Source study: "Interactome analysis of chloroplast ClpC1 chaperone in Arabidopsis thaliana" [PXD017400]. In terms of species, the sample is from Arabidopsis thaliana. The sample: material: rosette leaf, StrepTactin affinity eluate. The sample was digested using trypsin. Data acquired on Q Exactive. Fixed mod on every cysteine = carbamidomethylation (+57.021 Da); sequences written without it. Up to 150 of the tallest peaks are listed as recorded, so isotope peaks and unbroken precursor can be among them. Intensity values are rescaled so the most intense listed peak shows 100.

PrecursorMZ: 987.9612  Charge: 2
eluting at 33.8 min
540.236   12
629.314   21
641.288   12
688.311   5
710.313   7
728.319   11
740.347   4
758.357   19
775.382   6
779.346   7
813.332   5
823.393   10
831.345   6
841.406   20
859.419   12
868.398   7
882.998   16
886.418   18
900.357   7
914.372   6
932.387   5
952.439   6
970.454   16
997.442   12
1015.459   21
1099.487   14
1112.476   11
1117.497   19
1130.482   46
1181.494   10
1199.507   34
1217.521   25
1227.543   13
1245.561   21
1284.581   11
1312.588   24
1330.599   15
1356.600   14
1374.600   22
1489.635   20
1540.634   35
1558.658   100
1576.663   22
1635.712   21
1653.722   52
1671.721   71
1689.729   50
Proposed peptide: GGSGTPTTSLEEQEDSLPVA
Chance of being right: 0.90
Backbone bonds with an ion: 7 of 19
Precursor neutral mass: 1973.908 Da
Cleavage: one end was not made by the enzyme
Ions assigned:
ion	m/z
b16-H2O+	1558.66
b17-H2O+	1671.72
b17+	1689.73
b14+	1374.60
b16+	1576.66
internal PTTSLE	629.31
b13+	1245.56
b15+	1489.64
b10-H2O+	841.41
b12+	1117.50
b11-H2O+	970.45
b14-H2O+	1356.60
b12-H2O+	1099.49
b13-H2O+	1227.54
b8-H2O+	641.29
b10+	859.42
b7-H2O+	540.24
b9-H2O+	728.32